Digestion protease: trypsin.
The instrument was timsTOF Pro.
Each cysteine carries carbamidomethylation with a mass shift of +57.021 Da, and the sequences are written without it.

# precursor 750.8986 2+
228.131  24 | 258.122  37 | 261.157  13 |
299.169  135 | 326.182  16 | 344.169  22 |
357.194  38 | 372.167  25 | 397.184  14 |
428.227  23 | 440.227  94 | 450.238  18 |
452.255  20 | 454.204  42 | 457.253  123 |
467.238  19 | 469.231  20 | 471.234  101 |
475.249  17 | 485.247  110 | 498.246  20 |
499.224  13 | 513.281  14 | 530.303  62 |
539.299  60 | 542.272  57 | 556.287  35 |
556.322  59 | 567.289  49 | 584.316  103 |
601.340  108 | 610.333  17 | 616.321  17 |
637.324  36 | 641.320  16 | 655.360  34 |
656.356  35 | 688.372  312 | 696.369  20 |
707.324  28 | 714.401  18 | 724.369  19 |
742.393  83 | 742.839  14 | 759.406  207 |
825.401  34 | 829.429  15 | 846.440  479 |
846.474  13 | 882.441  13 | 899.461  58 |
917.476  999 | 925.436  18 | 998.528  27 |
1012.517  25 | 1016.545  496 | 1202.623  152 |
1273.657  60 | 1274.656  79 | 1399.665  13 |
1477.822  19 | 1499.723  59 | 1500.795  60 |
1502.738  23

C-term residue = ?
The residue is arginine (R).

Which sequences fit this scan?
INAWVASASANQIR [0.99]

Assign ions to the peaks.
y9	917.476
y10	1016.545
y8	846.440
y6	688.372
y7	759.406
y11	1202.623
b3	299.169
a4	457.253
b4	485.247
y5	601.340
b5	584.316
NAWV internal	471.234
b7	742.393
y12 M+1	1274.656
y4	530.303
p	1500.795
y12	1273.657
a5	556.322
y9-H2O	899.461
b5-NH3	567.289
AW internal	258.122
b6	655.360
y10-H2O	998.528
NAW internal	372.167
b2	228.131
AWVA internal	428.227
b7-H2O	724.369
b4-H2O	467.238
y9-H2O++	450.238
y4-NH3	513.281
b9-H2O	882.441

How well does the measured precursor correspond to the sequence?
The m/z should be 750.8995 in theory, so the error is -1.2 ppm.

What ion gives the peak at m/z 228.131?
m/z 228.131 = b2; the first 2 residues (IN), charge 1+.

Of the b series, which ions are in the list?
b2, b3, b4, b5, b6 and b7.

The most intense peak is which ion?
The ion at m/z 917.476 is y9, corresponding to the last 9 residues (ASASANQIR), charge 1+.